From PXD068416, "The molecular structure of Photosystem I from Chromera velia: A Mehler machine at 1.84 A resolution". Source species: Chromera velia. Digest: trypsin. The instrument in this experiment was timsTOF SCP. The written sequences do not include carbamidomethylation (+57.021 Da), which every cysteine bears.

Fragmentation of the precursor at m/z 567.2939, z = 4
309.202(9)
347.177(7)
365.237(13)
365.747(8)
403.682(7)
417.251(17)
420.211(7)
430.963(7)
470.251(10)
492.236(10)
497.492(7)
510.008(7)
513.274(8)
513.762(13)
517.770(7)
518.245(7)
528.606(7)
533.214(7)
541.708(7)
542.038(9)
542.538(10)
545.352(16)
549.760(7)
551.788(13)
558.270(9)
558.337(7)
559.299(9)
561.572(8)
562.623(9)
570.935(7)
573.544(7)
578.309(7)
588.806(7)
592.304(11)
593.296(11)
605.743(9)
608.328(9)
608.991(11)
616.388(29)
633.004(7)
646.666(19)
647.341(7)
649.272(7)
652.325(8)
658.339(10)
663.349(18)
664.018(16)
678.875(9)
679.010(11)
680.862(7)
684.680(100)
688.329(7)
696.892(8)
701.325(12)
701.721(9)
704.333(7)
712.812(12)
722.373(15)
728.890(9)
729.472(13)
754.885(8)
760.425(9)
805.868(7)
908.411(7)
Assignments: y3 +NRK (417.25); y4 +K (545.35); y5 +A (616.39); y6 +I (729.47); y6++ (365.24); y12++ (760.43); y14+++ +M(ox)R (608.33); y15+++ +D (646.67); y16+++ +N (684.68); y16++++ (513.76); y17+++ +L (722.37); b11++ (712.81); int NDM(ox)R (533.21)
Assignment: TLNDM(ox)RQEYEQLIAKNRK (prob. 99%)
Mods: oxidation on M5
Elemental formula: C95H160N30O32S
Mass error: -3.1 ppm
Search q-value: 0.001
From protein: Keratin, type I cytoskeletal 9 (KRT9, P35527)
Observed mass: 2265.146 Da
Residues whose order the peaks leave open: M5-R6, Q7-Q11, N16-K18